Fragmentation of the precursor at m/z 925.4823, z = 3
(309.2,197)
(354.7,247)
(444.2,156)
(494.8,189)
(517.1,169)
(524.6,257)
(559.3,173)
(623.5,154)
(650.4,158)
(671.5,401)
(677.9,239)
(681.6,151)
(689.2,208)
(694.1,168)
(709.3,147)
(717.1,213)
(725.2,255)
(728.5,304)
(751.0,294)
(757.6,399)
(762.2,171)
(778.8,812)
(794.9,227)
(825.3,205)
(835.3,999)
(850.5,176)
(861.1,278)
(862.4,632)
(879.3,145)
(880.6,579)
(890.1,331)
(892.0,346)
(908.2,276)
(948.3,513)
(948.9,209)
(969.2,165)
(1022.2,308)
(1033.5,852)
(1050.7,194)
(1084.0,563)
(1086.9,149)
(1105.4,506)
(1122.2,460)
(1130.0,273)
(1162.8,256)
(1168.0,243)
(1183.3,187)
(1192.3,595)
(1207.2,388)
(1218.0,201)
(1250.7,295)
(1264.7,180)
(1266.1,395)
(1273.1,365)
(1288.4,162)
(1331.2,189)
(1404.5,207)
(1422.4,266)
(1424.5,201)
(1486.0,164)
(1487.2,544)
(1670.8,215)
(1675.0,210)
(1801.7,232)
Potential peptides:
- LDYDTTGLLLLTNDGEFANLLTHPK, probability 0.99
Backbone bonds with an ion: 12 of 24 | Protein: Pseudouridine synthase (C8U37_10762, A0A2T5ILJ4)
Explained peaks:
* 354.7 = y6^2
* 671.5 = y12^2
* 728.5 = y13^2
* 778.8 = y14^2
* 835.3 = y15^2
* 892.0 = y16^2
* 948.3 = y17^2
* 1033.5 = y19^2
* 1084.0 = y20^2
* 1192.3 = y22^2
* 1331.2 = y24^2
* 709.3 = b6
* 879.3 = b8
* 1105.4 = b10
* 1266.1 = b23^2
* 1183.3 = y22-H2O^2
* 1264.7 = y23-H2O^2

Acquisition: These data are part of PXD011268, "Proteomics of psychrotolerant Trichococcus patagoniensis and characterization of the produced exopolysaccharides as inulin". The sample was sourced from Trichococcus patagoniensis. Recorded for this sample: strain: DSM 18806T; material: cells; treatment: growth at 30 °C; extract: French press lysate, in-gel tryptic digest; fraction: gel slice c. The protease used was trypsin. Tandem mass spectra were obtained on LTQ Orbitrap by means of CID fragmentation. The fragment scans are low resolution (about ±0.5 m/z).